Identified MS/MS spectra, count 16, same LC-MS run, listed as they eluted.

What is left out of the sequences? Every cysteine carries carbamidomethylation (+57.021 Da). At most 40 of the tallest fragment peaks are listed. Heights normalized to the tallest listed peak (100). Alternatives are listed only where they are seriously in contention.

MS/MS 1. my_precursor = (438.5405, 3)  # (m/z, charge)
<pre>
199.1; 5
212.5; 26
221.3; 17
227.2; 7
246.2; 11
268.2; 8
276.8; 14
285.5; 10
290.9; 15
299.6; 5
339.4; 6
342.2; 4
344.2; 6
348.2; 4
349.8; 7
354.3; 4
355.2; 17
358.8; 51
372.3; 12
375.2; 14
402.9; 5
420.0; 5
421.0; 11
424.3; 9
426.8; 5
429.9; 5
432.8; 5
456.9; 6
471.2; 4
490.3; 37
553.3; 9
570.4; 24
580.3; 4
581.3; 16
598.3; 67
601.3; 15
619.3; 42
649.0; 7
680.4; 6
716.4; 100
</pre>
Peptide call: QRSPEPEDEAR
ID confidence: 99%
Other contenders: n/a
Neutral mass: 1312.600 Da
Assigned peaks:
<pre>
199.1; 5 = ?
212.5; 26 = ?
221.3; 17 = ?
227.2; 7 = ?
246.2; 11 = y2
268.2; 8 = b2-NH3
276.8; 14 = ?
285.5; 10 = ?
290.9; 15 = b5-H2O(2+)
299.6; 5 = b5(2+)
339.4; 6 = ?
342.2; 4 = ?
344.2; 6 = a3
348.2; 4 = b6(2+)
349.8; 7 = ?
354.3; 4 = b3-H2O
355.2; 17 = b3-NH3
358.8; 51 = y6(2+)
372.3; 12 = b3
375.2; 14 = y3
402.9; 5 = ?
420.0; 5 = ?
421.0; 11 = ?
424.3; 9 = ?
426.8; 5 = ?
429.9; 5 = ?
432.8; 5 = ?
456.9; 6 = ?
471.2; 4 = ?
490.3; 37 = y4
553.3; 9 = ?
570.4; 24 = b10(2+)
580.3; 4 = b5-H2O
581.3; 16 = b5-NH3
598.3; 67 = b5
601.3; 15 = y5-H2O
619.3; 42 = y5
649.0; 7 = ?
680.4; 6 = ?
716.4; 100 = y6
</pre>

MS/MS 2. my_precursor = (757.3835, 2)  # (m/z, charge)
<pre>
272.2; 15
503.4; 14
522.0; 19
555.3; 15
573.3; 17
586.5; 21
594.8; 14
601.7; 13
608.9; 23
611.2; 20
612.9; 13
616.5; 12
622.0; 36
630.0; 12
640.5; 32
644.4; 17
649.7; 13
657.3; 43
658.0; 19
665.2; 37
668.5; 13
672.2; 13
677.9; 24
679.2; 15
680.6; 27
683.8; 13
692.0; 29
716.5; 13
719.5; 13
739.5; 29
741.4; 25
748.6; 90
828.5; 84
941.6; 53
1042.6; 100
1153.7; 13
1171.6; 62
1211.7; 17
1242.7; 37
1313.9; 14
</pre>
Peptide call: EAAAETLSTHAEKR
ID confidence: 99%
Other contenders: n/a
Neutral mass: 1512.752 Da
Assigned peaks:
<pre>
272.2; 15 = b3
503.4; 14 = y4
522.0; 19 = y9(2+)
555.3; 15 = b6-H2O
573.3; 17 = b6
586.5; 21 = y10(2+)
594.8; 14 = ?
601.7; 13 = ?
608.9; 23 = ?
611.2; 20 = ?
612.9; 13 = y11-H2O(2+)
616.5; 12 = ?
622.0; 36 = y11(2+)
630.0; 12 = ?
640.5; 32 = y5
644.4; 17 = ?
649.7; 13 = ?
657.3; 43 = y12(2+)
658.0; 19 = ?
665.2; 37 = ?
668.5; 13 = ?
672.2; 13 = ?
677.9; 24 = ?
679.2; 15 = ?
680.6; 27 = ?
683.8; 13 = ?
692.0; 29 = ?
716.5; 13 = ?
719.5; 13 = ?
739.5; 29 = ?
741.4; 25 = y6
748.6; 90 = precursor-H2O(2+)
828.5; 84 = y7
941.6; 53 = y8
1042.6; 100 = y9
1153.7; 13 = y10-H2O
1171.6; 62 = y10
1211.7; 17 = b12
1242.7; 37 = y11
1313.9; 14 = y12
</pre>

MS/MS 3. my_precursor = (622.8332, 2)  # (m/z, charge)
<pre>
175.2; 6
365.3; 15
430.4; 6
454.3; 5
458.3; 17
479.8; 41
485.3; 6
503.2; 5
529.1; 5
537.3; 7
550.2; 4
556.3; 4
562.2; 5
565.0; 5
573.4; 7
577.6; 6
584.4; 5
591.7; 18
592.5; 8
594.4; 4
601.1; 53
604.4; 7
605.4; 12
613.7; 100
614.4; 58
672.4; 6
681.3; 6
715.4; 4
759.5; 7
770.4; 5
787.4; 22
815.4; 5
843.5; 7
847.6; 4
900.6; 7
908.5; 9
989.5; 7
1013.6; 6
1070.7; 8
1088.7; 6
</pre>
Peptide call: RETADVEGLVR
ID confidence: 95%
Other contenders: n/a
Neutral mass: 1243.652 Da
Assigned peaks:
<pre>
175.2; 6 = y1
365.3; 15 = ?
430.4; 6 = ?
454.3; 5 = ?
458.3; 17 = b4
479.8; 41 = ?
485.3; 6 = ?
503.2; 5 = ?
529.1; 5 = ?
537.3; 7 = ?
550.2; 4 = ?
556.3; 4 = ?
562.2; 5 = ?
565.0; 5 = ?
573.4; 7 = ?
577.6; 6 = ?
584.4; 5 = ?
591.7; 18 = ?
592.5; 8 = ?
594.4; 4 = ?
601.1; 53 = ?
604.4; 7 = ?
605.4; 12 = ?
613.7; 100 = precursor-H2O(2+)
614.4; 58 = ?
672.4; 6 = ?
681.3; 6 = ?
715.4; 4 = ?
759.5; 7 = ?
770.4; 5 = y7-NH3
787.4; 22 = y7
815.4; 5 = ?
843.5; 7 = ?
847.6; 4 = ?
900.6; 7 = ?
908.5; 9 = ?
989.5; 7 = ?
1013.6; 6 = ?
1070.7; 8 = ?
1088.7; 6 = y10
</pre>

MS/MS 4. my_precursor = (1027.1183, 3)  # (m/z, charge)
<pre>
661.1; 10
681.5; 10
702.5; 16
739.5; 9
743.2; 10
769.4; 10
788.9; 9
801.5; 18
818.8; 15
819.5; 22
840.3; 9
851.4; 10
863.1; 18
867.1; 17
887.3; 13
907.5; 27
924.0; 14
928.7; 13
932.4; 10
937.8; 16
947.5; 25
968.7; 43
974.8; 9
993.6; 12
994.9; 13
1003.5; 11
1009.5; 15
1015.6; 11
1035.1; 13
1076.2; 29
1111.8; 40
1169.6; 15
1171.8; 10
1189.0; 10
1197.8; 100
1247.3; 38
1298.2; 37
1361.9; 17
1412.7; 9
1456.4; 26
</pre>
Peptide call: APSTETVGDASQPSDCDEATRSDAVEIDR
ID confidence: 90%
Other contenders: n/a
Neutral mass: 3078.333 Da
Assigned peaks:
<pre>
661.1; 10 = ?
681.5; 10 = y12(2+)
702.5; 16 = y6
739.5; 9 = ?
743.2; 10 = b8
769.4; 10 = ?
788.9; 9 = ?
801.5; 18 = ?
818.8; 15 = y14(2+)
819.5; 22 = ?
840.3; 9 = b9-H2O
851.4; 10 = ?
863.1; 18 = ?
867.1; 17 = ?
887.3; 13 = y8-NH3
907.5; 27 = ?
924.0; 14 = ?
928.7; 13 = ?
932.4; 10 = ?
937.8; 16 = ?
947.5; 25 = ?
968.7; 43 = y17(2+)
974.8; 9 = ?
993.6; 12 = ?
994.9; 13 = ?
1003.5; 11 = ?
1009.5; 15 = ?
1015.6; 11 = ?
1035.1; 13 = ?
1076.2; 29 = y19(2+)
1111.8; 40 = y20(2+)
1169.6; 15 = ?
1171.8; 10 = ?
1189.0; 10 = ?
1197.8; 100 = y22(2+)
1247.3; 38 = y23(2+)
1298.2; 37 = ?
1361.9; 17 = y25(2+) or y12
1412.7; 9 = y26(2+)
1456.4; 26 = y27(2+)
</pre>

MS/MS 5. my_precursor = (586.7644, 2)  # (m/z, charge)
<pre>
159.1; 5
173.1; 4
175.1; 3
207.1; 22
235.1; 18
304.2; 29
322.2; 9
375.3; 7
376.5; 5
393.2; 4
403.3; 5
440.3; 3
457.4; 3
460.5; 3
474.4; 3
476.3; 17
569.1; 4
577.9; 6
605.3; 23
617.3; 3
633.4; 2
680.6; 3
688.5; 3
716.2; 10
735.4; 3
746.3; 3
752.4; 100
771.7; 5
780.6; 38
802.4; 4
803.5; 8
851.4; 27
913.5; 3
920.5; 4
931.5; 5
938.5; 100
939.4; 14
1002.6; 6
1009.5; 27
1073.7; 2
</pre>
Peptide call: YASVFEGDER
ID confidence: 99%
Other contenders: n/a
Neutral mass: 1171.514 Da
Assigned peaks:
<pre>
159.1; 5 = ?
173.1; 4 = ?
175.1; 3 = y1
207.1; 22 = a2
235.1; 18 = b2
304.2; 29 = y2 or b3-H2O
322.2; 9 = b3
375.3; 7 = ?
376.5; 5 = ?
393.2; 4 = a4
403.3; 5 = b4-H2O
440.3; 3 = ?
457.4; 3 = ?
460.5; 3 = ?
474.4; 3 = ?
476.3; 17 = y4
569.1; 4 = ?
577.9; 6 = precursor-H2O(2+)
605.3; 23 = y5
617.3; 3 = ?
633.4; 2 = ?
680.6; 3 = ?
688.5; 3 = ?
716.2; 10 = ?
735.4; 3 = ?
746.3; 3 = ?
752.4; 100 = y6
771.7; 5 = ?
780.6; 38 = ?
802.4; 4 = ?
803.5; 8 = ?
851.4; 27 = y7
913.5; 3 = ?
920.5; 4 = y8-H2O
931.5; 5 = ?
938.5; 100 = y8
939.4; 14 = y8 13C
1002.6; 6 = ?
1009.5; 27 = y9
1073.7; 2 = ?
</pre>

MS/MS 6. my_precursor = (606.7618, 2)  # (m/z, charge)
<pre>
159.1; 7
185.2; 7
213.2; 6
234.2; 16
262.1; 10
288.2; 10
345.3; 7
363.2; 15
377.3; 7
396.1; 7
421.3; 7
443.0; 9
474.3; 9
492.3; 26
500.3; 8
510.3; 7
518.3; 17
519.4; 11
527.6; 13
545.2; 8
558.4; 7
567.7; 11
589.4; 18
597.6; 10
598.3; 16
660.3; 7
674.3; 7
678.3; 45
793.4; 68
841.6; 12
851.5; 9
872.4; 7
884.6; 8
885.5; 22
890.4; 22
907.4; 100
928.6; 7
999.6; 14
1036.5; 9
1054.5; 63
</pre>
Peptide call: GTFNDWEESK
ID confidence: 99%
Other contenders: n/a
Neutral mass: 1211.509 Da
Assigned peaks:
<pre>
159.1; 7 = ?
185.2; 7 = ?
213.2; 6 = ?
234.2; 16 = y2
262.1; 10 = ?
288.2; 10 = b3-H2O
345.3; 7 = y3-H2O
363.2; 15 = y3
377.3; 7 = ?
396.1; 7 = ?
421.3; 7 = ?
443.0; 9 = ?
474.3; 9 = y4-H2O
492.3; 26 = y4
500.3; 8 = ?
510.3; 7 = ?
518.3; 17 = ?
519.4; 11 = ?
527.6; 13 = y8(2+)
545.2; 8 = ?
558.4; 7 = ?
567.7; 11 = ?
589.4; 18 = ?
597.6; 10 = precursor-H2O(2+)
598.3; 16 = ?
660.3; 7 = y5-H2O
674.3; 7 = ?
678.3; 45 = y5
793.4; 68 = y6
841.6; 12 = ?
851.5; 9 = ?
872.4; 7 = ?
884.6; 8 = ?
885.5; 22 = ?
890.4; 22 = y7-NH3
907.4; 100 = y7
928.6; 7 = ?
999.6; 14 = ?
1036.5; 9 = y8-H2O
1054.5; 63 = y8
</pre>

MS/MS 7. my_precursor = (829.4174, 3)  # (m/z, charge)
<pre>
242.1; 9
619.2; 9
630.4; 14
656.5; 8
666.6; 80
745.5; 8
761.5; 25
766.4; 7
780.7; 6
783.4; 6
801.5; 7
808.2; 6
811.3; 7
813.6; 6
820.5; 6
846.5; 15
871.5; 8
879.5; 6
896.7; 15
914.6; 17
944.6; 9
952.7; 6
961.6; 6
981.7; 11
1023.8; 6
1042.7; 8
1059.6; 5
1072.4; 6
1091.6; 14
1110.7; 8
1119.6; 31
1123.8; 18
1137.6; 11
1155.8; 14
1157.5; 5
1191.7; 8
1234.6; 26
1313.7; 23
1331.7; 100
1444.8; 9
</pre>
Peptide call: IQTNDQTLKIPDGTDTDLEAAAR
ID confidence: 99%
Other contenders: n/a
Neutral mass: 2485.230 Da
Assigned peaks:
<pre>
242.1; 9 = b2
619.2; 9 = ?
630.4; 14 = y6
656.5; 8 = ?
666.6; 80 = y13(2+)
745.5; 8 = y7
761.5; 25 = ?
766.4; 7 = ?
780.7; 6 = ?
783.4; 6 = b7-H2O
801.5; 7 = b7
808.2; 6 = ?
811.3; 7 = ?
813.6; 6 = ?
820.5; 6 = ?
846.5; 15 = y8
871.5; 8 = b16(2+)
879.5; 6 = ?
896.7; 15 = b8-H2O
914.6; 17 = b8
944.6; 9 = y9-NH3
952.7; 6 = ?
961.6; 6 = y9
981.7; 11 = ?
1023.8; 6 = ?
1042.7; 8 = b9
1059.6; 5 = ?
1072.4; 6 = ?
1091.6; 14 = ?
1110.7; 8 = ?
1119.6; 31 = y11
1123.8; 18 = ?
1137.6; 11 = ?
1155.8; 14 = b10
1157.5; 5 = ?
1191.7; 8 = ?
1234.6; 26 = y12
1313.7; 23 = y13-H2O
1331.7; 100 = y13
1444.8; 9 = y14
</pre>

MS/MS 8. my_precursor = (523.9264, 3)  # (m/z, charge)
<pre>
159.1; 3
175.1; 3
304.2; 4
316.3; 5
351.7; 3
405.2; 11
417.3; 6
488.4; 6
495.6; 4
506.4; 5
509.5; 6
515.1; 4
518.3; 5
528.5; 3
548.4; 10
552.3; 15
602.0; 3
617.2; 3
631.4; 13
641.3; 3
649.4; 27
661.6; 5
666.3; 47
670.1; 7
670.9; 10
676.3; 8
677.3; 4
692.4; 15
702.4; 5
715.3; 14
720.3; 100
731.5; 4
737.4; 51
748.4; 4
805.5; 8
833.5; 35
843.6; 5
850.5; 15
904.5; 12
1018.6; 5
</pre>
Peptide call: RFEDTALANFTER
ID confidence: 99%
Other contenders: n/a
Neutral mass: 1568.757 Da
Assigned peaks:
<pre>
159.1; 3 = ?
175.1; 3 = y1
304.2; 4 = ?
316.3; 5 = ?
351.7; 3 = b6-H2O(2+)
405.2; 11 = y3
417.3; 6 = ?
488.4; 6 = ?
495.6; 4 = ?
506.4; 5 = ?
509.5; 6 = ?
515.1; 4 = ?
518.3; 5 = ?
528.5; 3 = ?
548.4; 10 = b4
552.3; 15 = y4
602.0; 3 = ?
617.2; 3 = ?
631.4; 13 = b5-H2O
641.3; 3 = ?
649.4; 27 = b5
661.6; 5 = ?
666.3; 47 = y5
670.1; 7 = ?
670.9; 10 = ?
676.3; 8 = ?
677.3; 4 = ?
692.4; 15 = ?
702.4; 5 = b6-H2O
715.3; 14 = ?
720.3; 100 = b6
731.5; 4 = ?
737.4; 51 = y6
748.4; 4 = ?
805.5; 8 = ?
833.5; 35 = b7
843.6; 5 = ?
850.5; 15 = y7
904.5; 12 = b8
1018.6; 5 = b9
</pre>

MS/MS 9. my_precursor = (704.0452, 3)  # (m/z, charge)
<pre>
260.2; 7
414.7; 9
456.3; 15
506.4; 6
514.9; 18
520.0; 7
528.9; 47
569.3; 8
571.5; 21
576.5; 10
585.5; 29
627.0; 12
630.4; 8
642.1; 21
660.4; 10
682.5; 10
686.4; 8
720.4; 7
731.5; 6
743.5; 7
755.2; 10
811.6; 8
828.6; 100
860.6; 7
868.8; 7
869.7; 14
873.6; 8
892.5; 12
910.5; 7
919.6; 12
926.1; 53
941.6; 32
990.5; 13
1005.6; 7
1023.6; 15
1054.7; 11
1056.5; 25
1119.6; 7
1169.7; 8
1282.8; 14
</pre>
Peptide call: MKDNITTDHIIPATADILK
ID confidence: 99%
Other contenders: n/a
Neutral mass: 2109.114 Da
Assigned peaks:
<pre>
260.2; 7 = ?
414.7; 9 = ?
456.3; 15 = ?
506.4; 6 = ?
514.9; 18 = ?
520.0; 7 = b9-H2O(2+)
528.9; 47 = b9(2+)
569.3; 8 = ?
571.5; 21 = ?
576.5; 10 = b10-H2O(2+)
585.5; 29 = b10(2+)
627.0; 12 = ?
630.4; 8 = ?
642.1; 21 = b11(2+)
660.4; 10 = y6
682.5; 10 = ?
686.4; 8 = b6-NH3
720.4; 7 = ?
731.5; 6 = y7
743.5; 7 = ?
755.2; 10 = y14(2+)
811.6; 8 = y15(2+)
828.6; 100 = y8
860.6; 7 = ?
868.8; 7 = y16(2+)
869.7; 14 = b16(2+)
873.6; 8 = ?
892.5; 12 = ?
910.5; 7 = ?
919.6; 12 = b8
926.1; 53 = b17(2+) or y17(2+)
941.6; 32 = y9
990.5; 13 = y18(2+)
1005.6; 7 = ?
1023.6; 15 = ?
1054.7; 11 = y10
1056.5; 25 = b9
1119.6; 7 = ?
1169.7; 8 = b10
1282.8; 14 = b11
</pre>

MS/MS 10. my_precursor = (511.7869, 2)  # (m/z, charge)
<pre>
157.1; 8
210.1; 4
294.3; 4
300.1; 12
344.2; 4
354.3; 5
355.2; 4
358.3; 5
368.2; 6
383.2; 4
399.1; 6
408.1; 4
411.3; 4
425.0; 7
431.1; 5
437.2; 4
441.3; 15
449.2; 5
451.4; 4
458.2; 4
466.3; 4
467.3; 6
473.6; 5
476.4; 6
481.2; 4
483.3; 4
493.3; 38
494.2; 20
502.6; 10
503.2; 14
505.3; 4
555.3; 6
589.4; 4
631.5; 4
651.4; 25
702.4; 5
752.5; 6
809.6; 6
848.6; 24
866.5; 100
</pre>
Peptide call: GVGGTPIFFK
ID confidence: 99%
Other contenders: n/a
Neutral mass: 1021.559 Da
Assigned peaks:
<pre>
157.1; 8 = b2
210.1; 4 = ?
294.3; 4 = y2
300.1; 12 = ?
344.2; 4 = a5
354.3; 5 = b5-H2O
355.2; 4 = ?
358.3; 5 = ?
368.2; 6 = ?
383.2; 4 = ?
399.1; 6 = ?
408.1; 4 = ?
411.3; 4 = ?
425.0; 7 = ?
431.1; 5 = ?
437.2; 4 = ?
441.3; 15 = y3
449.2; 5 = ?
451.4; 4 = b6-H2O
458.2; 4 = ?
466.3; 4 = ?
467.3; 6 = ?
473.6; 5 = ?
476.4; 6 = ?
481.2; 4 = ?
483.3; 4 = y9(2+)
493.3; 38 = ?
494.2; 20 = ?
502.6; 10 = precursor-H2O(2+)
503.2; 14 = ?
505.3; 4 = ?
555.3; 6 = ?
589.4; 4 = ?
631.5; 4 = ?
651.4; 25 = y5
702.4; 5 = ?
752.5; 6 = y6
809.6; 6 = y7
848.6; 24 = y8-H2O or a9
866.5; 100 = y8
</pre>

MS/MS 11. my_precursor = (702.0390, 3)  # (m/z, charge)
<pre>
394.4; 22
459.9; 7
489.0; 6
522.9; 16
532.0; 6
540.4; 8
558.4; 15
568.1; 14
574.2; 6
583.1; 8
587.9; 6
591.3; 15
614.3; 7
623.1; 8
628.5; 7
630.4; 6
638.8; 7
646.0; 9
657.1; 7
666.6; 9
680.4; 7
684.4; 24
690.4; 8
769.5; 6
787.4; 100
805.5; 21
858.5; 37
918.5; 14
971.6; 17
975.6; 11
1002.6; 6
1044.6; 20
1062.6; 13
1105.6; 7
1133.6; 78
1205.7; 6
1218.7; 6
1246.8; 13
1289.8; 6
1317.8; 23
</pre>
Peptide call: DIDRFSAIGSALAPVSNAATK
ID confidence: 90%
Other contenders: n/a
Neutral mass: 2103.095 Da
Assigned peaks:
<pre>
394.4; 22 = y8(2+) or b7-H2O(2+)
459.9; 7 = b8(2+)
489.0; 6 = ?
522.9; 16 = b10-H2O(2+)
532.0; 6 = b10(2+)
540.4; 8 = ?
558.4; 15 = b11-H2O(2+)
568.1; 14 = ?
574.2; 6 = ?
583.1; 8 = ?
587.9; 6 = y18(3+)
591.3; 15 = y6
614.3; 7 = ?
623.1; 8 = ?
628.5; 7 = ?
630.4; 6 = b5-NH3
638.8; 7 = ?
646.0; 9 = ?
657.1; 7 = ?
666.6; 9 = ?
680.4; 7 = ?
684.4; 24 = ?
690.4; 8 = y7
769.5; 6 = y8-H2O
787.4; 100 = y8
805.5; 21 = b7
858.5; 37 = y9
918.5; 14 = b8
971.6; 17 = y10
975.6; 11 = b9
1002.6; 6 = ?
1044.6; 20 = b10-H2O
1062.6; 13 = b10
1105.6; 7 = ?
1133.6; 78 = b11
1205.7; 6 = ?
1218.7; 6 = ?
1246.8; 13 = b12
1289.8; 6 = ?
1317.8; 23 = b13
</pre>

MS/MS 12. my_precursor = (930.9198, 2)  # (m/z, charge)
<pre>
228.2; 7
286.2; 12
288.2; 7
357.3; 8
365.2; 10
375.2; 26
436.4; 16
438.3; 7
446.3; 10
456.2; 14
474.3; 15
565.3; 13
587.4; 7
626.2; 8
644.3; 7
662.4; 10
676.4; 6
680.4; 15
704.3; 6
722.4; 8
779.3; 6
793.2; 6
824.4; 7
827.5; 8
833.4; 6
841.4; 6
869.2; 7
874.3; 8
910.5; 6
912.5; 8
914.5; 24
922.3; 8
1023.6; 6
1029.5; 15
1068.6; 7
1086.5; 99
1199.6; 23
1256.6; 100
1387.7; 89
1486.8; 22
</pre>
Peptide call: STGEVMGIGDSFDEAFAK
ID confidence: 99%
Other contenders: n/a
Neutral mass: 1859.825 Da
Assigned peaks:
<pre>
228.2; 7 = b3-H2O
286.2; 12 = ?
288.2; 7 = ?
357.3; 8 = b4-H2O
365.2; 10 = y3
375.2; 26 = b4
436.4; 16 = y4
438.3; 7 = ?
446.3; 10 = a5
456.2; 14 = b5-H2O
474.3; 15 = b5
565.3; 13 = y5
587.4; 7 = b6-H2O
626.2; 8 = ?
644.3; 7 = b7-H2O
662.4; 10 = b7 or y6-H2O
676.4; 6 = ?
680.4; 15 = y6
704.3; 6 = ?
722.4; 8 = ?
779.3; 6 = ?
793.2; 6 = ?
824.4; 7 = ?
827.5; 8 = y7
833.4; 6 = ?
841.4; 6 = ?
869.2; 7 = ?
874.3; 8 = ?
910.5; 6 = ?
912.5; 8 = ?
914.5; 24 = y8
922.3; 8 = ?
1023.6; 6 = ?
1029.5; 15 = y9
1068.6; 7 = y10-H2O
1086.5; 99 = y10
1199.6; 23 = y11
1256.6; 100 = y12
1387.7; 89 = y13
1486.8; 22 = y14
</pre>

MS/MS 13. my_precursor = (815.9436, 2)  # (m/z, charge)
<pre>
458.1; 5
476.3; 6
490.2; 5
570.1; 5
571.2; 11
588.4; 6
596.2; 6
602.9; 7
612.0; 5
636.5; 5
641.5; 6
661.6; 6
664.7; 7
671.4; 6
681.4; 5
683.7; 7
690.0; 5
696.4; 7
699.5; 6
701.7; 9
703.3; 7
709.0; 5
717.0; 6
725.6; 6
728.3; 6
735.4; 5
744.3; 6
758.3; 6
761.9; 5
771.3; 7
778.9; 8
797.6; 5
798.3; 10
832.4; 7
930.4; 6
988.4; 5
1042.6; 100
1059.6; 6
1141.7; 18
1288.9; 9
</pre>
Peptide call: IGATFVPLGQELTER
ID confidence: 90%
Other contenders: n/a
Neutral mass: 1629.873 Da
Assigned peaks:
<pre>
458.1; 5 = ?
476.3; 6 = ?
490.2; 5 = b5
570.1; 5 = ?
571.2; 11 = b6-H2O or y10(2+)
588.4; 6 = ?
596.2; 6 = ?
602.9; 7 = ?
612.0; 5 = ?
636.5; 5 = ?
641.5; 6 = ?
661.6; 6 = ?
664.7; 7 = ?
671.4; 6 = ?
681.4; 5 = ?
683.7; 7 = ?
690.0; 5 = ?
696.4; 7 = ?
699.5; 6 = ?
701.7; 9 = ?
703.3; 7 = ?
709.0; 5 = ?
717.0; 6 = ?
725.6; 6 = ?
728.3; 6 = ?
735.4; 5 = ?
744.3; 6 = ?
758.3; 6 = ?
761.9; 5 = ?
771.3; 7 = ?
778.9; 8 = ?
797.6; 5 = ?
798.3; 10 = ?
832.4; 7 = y7
930.4; 6 = ?
988.4; 5 = ?
1042.6; 100 = y9
1059.6; 6 = ?
1141.7; 18 = y10
1288.9; 9 = y11
</pre>

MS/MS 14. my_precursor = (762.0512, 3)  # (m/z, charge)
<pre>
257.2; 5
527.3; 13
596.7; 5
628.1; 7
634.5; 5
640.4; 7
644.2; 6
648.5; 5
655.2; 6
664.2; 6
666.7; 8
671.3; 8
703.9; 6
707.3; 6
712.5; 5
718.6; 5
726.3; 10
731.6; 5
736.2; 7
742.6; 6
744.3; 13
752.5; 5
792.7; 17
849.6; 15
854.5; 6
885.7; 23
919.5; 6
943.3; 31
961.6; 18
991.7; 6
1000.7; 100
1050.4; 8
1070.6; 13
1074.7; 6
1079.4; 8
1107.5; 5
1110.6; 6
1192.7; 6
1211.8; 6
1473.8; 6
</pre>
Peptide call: AGGVDDADLETLRSELDVGVPR
ID confidence: 90%
Other contenders: n/a
Neutral mass: 2283.132 Da
Assigned peaks:
<pre>
257.2; 5 = a4
527.3; 13 = y5
596.7; 5 = ?
628.1; 7 = ?
634.5; 5 = ?
640.4; 7 = ?
644.2; 6 = ?
648.5; 5 = b13-H2O(2+)
655.2; 6 = ?
664.2; 6 = ?
666.7; 8 = ?
671.3; 8 = y12(2+)
703.9; 6 = ?
707.3; 6 = ?
712.5; 5 = ?
718.6; 5 = ?
726.3; 10 = ?
731.6; 5 = ?
736.2; 7 = y13(2+)
742.6; 6 = ?
744.3; 13 = ?
752.5; 5 = ?
792.7; 17 = y14(2+)
849.6; 15 = y15(2+)
854.5; 6 = ?
885.7; 23 = y16(2+)
919.5; 6 = ?
943.3; 31 = y17(2+) or b10
961.6; 18 = ?
991.7; 6 = y18-H2O(2+)
1000.7; 100 = y18(2+)
1050.4; 8 = y19(2+)
1070.6; 13 = ?
1074.7; 6 = ?
1079.4; 8 = ?
1107.5; 5 = y21(2+)
1110.6; 6 = y10-NH3
1192.7; 6 = ?
1211.8; 6 = ?
1473.8; 6 = ?
</pre>

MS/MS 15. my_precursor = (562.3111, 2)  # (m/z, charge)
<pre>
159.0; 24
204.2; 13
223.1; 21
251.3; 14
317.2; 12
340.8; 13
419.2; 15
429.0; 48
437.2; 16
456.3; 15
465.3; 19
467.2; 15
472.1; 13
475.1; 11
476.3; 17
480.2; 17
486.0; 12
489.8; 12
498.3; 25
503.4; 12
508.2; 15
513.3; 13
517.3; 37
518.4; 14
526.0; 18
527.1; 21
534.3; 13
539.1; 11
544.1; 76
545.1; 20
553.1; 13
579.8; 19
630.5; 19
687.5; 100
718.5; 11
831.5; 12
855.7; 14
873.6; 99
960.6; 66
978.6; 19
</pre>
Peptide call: YSWGLSLLGK
ID confidence: 99%
Other contenders: n/a
Neutral mass: 1122.608 Da
Assigned peaks:
<pre>
159.0; 24 = ?
204.2; 13 = y2
223.1; 21 = a2
251.3; 14 = b2
317.2; 12 = y3
340.8; 13 = ?
419.2; 15 = b3-H2O
429.0; 48 = ?
437.2; 16 = b3
456.3; 15 = ?
465.3; 19 = ?
467.2; 15 = ?
472.1; 13 = ?
475.1; 11 = ?
476.3; 17 = b4-H2O
480.2; 17 = ?
486.0; 12 = ?
489.8; 12 = ?
498.3; 25 = ?
503.4; 12 = ?
508.2; 15 = ?
513.3; 13 = ?
517.3; 37 = y5
518.4; 14 = y5 13C
526.0; 18 = ?
527.1; 21 = ?
534.3; 13 = ?
539.1; 11 = ?
544.1; 76 = ?
545.1; 20 = ?
553.1; 13 = ?
579.8; 19 = ?
630.5; 19 = y6
687.5; 100 = y7
718.5; 11 = ?
831.5; 12 = ?
855.7; 14 = ?
873.6; 99 = y8
960.6; 66 = y9
978.6; 19 = ?
</pre>

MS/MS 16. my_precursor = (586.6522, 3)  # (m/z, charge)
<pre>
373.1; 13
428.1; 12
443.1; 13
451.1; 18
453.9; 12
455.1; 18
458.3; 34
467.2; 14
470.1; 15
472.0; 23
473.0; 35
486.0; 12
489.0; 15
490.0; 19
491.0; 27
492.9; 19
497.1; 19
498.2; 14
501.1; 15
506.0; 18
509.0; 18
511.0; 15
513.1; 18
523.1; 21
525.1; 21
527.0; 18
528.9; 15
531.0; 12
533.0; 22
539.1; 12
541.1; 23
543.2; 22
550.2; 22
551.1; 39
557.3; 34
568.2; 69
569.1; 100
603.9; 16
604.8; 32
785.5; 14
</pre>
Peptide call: AVQPFESLTDLVSVPR
ID confidence: 90%
Other contenders: n/a
Neutral mass: 1756.935 Da
Assigned peaks:
<pre>
373.1; 13 = ?
428.1; 12 = ?
443.1; 13 = ?
451.1; 18 = ?
453.9; 12 = ?
455.1; 18 = ?
458.3; 34 = y4
467.2; 14 = ?
470.1; 15 = ?
472.0; 23 = ?
473.0; 35 = ?
486.0; 12 = ?
489.0; 15 = ?
490.0; 19 = ?
491.0; 27 = ?
492.9; 19 = ?
497.1; 19 = ?
498.2; 14 = ?
501.1; 15 = ?
506.0; 18 = ?
509.0; 18 = ?
511.0; 15 = ?
513.1; 18 = ?
523.1; 21 = ?
525.1; 21 = ?
527.0; 18 = ?
528.9; 15 = ?
531.0; 12 = ?
533.0; 22 = ?
539.1; 12 = ?
541.1; 23 = ?
543.2; 22 = b5
550.2; 22 = ?
551.1; 39 = ?
557.3; 34 = y5
568.2; 69 = ?
569.1; 100 = ?
603.9; 16 = ?
604.8; 32 = ?
785.5; 14 = y7 or y14-H2O(2+)
</pre>

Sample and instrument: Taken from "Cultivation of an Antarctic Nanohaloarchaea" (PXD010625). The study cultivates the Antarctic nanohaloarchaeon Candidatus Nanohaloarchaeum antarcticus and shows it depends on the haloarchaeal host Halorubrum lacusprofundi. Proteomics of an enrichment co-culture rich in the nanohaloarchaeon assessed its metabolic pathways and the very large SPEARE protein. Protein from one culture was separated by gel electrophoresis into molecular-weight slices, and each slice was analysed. Sample details: run type: fraction series; organism: Candidatus Nanohaloarchaeum antarcticus with Halorubrum lacusprofundi (enrichment co-culture); material: cells (whole cell protein extract); extract: SDS-PAGE gel slice, in-gel trypsin digest; fraction: gel slice 175-315 kDa. The proteins underwent trypsin digestion. The instrument was Orbitrap Fusion Lumos. Fragment tolerance: 0.5 m/z.